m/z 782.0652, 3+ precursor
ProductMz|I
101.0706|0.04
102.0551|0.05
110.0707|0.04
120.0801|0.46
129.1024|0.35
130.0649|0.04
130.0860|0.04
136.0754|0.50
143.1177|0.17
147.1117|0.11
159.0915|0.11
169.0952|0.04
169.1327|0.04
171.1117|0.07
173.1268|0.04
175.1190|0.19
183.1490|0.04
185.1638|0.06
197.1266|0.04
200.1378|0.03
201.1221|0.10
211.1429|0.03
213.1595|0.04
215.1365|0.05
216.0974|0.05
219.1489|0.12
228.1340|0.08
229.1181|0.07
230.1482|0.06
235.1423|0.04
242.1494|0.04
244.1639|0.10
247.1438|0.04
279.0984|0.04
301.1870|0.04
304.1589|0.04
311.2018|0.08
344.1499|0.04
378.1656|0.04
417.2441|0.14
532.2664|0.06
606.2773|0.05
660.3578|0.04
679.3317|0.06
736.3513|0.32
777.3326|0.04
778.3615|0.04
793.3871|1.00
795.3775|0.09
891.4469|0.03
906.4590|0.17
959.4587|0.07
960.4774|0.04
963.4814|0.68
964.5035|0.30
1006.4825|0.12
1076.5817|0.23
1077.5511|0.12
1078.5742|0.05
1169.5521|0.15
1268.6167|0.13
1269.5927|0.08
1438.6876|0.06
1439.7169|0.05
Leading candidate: TKYGNVDLDYVLGIGGFDLER (prob. 0.99)
Chemical formula: C106H162N26O34; Calculated mass: 2343.1747 Da; Intensity explained: 67%
Peak assignments: 102.0551 [imm E]; 120.0801 [imm F]; 136.0754 [imm Y]; 143.1177 [int. LG-CO]; 171.1117 [int. LG]; 175.1190 [y1+]; 185.1638 [int. VL-CO]; 201.1221 [int. DL-CO]; 213.1595 [int. VL]; 228.1340 [int. GIG]; 229.1181 [int. DL]; 230.1482 [b2+]; 304.1589 [y2+]; 378.1656 [int. DYV]; 417.2441 [y3+]; 532.2664 [y4+]; 679.3317 [y5+]; 736.3513 [y6+]; 778.3615 [b7+]; 793.3871 [y7+]; 891.4469 [b8+]; 906.4590 [y8+]; 963.4814 [y9+]; 1006.4825 [b9+]; 1076.5817 [y10+]; 1169.5521 [b10+]; 1268.6167 [b11+]; 1438.6876 [b13+]

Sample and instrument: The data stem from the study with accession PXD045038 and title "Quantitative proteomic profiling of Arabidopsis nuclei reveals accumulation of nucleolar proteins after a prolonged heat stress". Taxonomy: Arabidopsis thaliana. Sample conditions: strain: Col-0; material: seedling nuclei; time: 15-day-old seedlings; medium: MS medium with 1% sucrose; extract: nuclear protein extract. The proteins had been digested by trypsin. The instrument was Q Exactive Plus.